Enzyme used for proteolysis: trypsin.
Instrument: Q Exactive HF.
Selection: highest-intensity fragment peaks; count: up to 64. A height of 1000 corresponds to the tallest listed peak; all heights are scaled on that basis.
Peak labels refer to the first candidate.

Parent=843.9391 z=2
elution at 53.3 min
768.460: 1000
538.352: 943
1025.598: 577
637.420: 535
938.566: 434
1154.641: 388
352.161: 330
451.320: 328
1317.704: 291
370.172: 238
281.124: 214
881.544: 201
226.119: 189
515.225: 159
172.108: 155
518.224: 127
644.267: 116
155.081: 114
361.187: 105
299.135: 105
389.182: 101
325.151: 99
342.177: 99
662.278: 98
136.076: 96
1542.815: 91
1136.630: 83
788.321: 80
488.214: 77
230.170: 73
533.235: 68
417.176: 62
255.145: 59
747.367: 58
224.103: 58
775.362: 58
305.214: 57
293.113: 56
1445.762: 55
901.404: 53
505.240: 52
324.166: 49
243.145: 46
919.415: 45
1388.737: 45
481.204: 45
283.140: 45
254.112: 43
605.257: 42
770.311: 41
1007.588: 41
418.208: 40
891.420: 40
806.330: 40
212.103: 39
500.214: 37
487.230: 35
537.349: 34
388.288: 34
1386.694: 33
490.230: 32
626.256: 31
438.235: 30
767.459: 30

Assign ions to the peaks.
{"451.320": "y1 +K(tmtpro)", "538.352": "y2 +S", "637.420": "y3 +V", "768.460": "y4 +M", "881.544": "y5 +I", "938.566": "y6 +G", "1025.598": "y7 +S", "1154.641": "y8 +E", "1317.704": "y9 +Y", "1388.737": "y10 +A", "1445.762": "y11 +G", "1542.815": "y12 +P", "299.135": "b4", "370.172": "b5 +A", "533.235": "b6 +Y", "662.278": "b7 +E", "806.330": "b9 +SG", "919.415": "b10 +I", "1007.588": "y7-H2O", "1136.630": "y8-H2O", "224.103": "b3-H2O", "281.124": "b4-H2O", "352.161": "b5-H2O", "515.225": "b6-H2O", "644.267": "b7-H2O", "788.321": "b9-H2O", "901.404": "b10-H2O", "342.177": "a5", "505.240": "a6", "891.420": "a10", "155.081": "int. GP", "212.103": "int. GPG", "226.119": "int. PGA", "283.140": "int. GPGA", "293.113": "int. YE", "389.182": "int. PGAY", "518.224": "int. PGAYE", "605.257": "int. PGAYES", "136.076": "Imm-Y", "305.214": "tag ion"}

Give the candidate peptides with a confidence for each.
SGPGAYESGIMVSK(tmtpro) (very strong, 99%)

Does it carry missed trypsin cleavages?
No.